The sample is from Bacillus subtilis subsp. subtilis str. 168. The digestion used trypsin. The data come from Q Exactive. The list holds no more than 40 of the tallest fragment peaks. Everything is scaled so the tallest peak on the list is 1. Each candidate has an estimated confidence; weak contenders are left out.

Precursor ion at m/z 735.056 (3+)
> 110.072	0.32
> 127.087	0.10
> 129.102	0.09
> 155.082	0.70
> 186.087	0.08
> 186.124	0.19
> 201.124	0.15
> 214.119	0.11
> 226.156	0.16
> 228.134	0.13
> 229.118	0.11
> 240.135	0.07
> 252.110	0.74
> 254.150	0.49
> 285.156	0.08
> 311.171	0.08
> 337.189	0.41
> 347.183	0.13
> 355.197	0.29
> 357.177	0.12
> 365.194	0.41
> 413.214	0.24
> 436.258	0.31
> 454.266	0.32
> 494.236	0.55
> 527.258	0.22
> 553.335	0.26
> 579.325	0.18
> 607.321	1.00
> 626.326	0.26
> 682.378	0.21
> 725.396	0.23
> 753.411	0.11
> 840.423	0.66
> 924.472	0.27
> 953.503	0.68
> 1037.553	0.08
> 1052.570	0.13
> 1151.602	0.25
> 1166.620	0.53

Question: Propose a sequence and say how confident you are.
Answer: PGVTVVEANGINVLDVVNHEK - probable

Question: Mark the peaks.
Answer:
* 252.110 = internal NH
* 155.082 = b2
* 953.503 = y8
* 840.423 = y7
* 1166.620 = y10
* 254.150 = b3
* 337.189 = b4-H2O
* 110.072 = imm. H
* 454.266 = b5
* 436.258 = b5-H2O
* 355.197 = b4
* 924.472 = b10
* 553.335 = b6
* 626.326 = y5
* 1151.602 = b12
* 413.214 = y3
* 725.396 = y6
* 527.258 = y4
* 682.378 = b7
* 186.124 = internal NV-CO
* 226.156 = a3
* 201.124 = internal VT
* 1052.570 = y9
* 228.134 = internal IN
* 229.118 = internal VE
* 753.411 = b8
* 214.119 = internal NV
* 127.087 = a2
* 129.102 = y1-H2O
* 285.156 = internal NGI
* 1037.553 = b11
* 186.087 = internal AN